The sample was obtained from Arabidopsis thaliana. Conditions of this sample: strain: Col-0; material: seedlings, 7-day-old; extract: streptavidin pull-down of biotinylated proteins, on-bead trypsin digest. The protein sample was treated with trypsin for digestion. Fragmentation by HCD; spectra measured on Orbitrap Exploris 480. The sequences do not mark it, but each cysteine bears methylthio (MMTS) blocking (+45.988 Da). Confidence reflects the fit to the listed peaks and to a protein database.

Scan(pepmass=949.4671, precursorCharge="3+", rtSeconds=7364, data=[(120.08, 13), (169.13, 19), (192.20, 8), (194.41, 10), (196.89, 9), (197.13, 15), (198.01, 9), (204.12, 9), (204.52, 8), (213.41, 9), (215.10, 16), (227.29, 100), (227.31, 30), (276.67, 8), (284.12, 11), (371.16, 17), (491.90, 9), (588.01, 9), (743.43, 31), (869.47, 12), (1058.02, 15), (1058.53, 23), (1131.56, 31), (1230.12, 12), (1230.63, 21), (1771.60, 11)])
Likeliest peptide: VDSSPVFCIDNRPGFYFIPDALSLK (60%); anything else (40%)
Assignments:
imm F: 120.08
b2: 215.10
b3-H2O: 284.12
b4-H2O: 371.16
y7: 743.43
y15 2+: 869.47
y18 2+: 1058.02
y18 2+ M+1: 1058.53
y19 2+: 1131.56